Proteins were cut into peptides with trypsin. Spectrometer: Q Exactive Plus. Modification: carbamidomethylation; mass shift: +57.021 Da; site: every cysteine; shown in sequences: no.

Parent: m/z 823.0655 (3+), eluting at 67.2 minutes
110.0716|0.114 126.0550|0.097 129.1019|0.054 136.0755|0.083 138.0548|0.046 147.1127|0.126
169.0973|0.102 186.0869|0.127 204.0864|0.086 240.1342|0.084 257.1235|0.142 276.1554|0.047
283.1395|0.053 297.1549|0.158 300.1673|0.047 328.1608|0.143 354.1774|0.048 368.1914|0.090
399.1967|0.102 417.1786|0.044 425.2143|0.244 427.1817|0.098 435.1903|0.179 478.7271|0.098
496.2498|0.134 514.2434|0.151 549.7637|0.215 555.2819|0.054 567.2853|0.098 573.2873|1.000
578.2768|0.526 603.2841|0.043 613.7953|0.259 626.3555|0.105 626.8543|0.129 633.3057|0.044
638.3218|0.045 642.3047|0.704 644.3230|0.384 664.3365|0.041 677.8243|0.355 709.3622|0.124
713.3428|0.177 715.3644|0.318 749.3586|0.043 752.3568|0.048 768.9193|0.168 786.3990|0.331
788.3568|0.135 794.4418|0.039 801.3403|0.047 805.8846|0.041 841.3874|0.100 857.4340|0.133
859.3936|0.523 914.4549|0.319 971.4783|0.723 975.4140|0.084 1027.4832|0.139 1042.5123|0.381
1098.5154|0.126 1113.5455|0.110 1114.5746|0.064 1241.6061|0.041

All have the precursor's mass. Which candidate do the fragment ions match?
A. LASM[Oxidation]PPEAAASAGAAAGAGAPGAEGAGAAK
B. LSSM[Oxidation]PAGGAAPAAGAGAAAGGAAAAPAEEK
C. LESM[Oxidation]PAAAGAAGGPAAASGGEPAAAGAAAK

Candidate B. The number of matched b and y ions is 4 for A, 18 for B and 1 for C.

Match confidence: firm, 99%
Assignments:
y1-H2O	129.1019
y1	147.1127
internal-PA	169.0973
internal-AGG	186.0869
internal-AAP	240.1342
internal-AGGA	257.1235
y2	276.1554
internal-PAGG	283.1395
internal-GAAP	297.1549
internal-PAGGA	354.1774
internal-PAAGA	368.1914
b4-H2O	417.1786
internal-PAGGAA	425.2143
internal-PAEE	427.1817
b4	435.1903
y5-H2O	555.2819
y5	573.2873
b6	603.2841
y6	644.3230
y7	715.3644
y8	786.3990
b9	788.3568
b10-H2O	841.3874
y9	857.4340
b10	859.3936
y10	914.4549
y11	971.4783
b12	1027.4832
y12	1042.5123
b13	1098.5154
y13	1113.5455
y15	1241.6061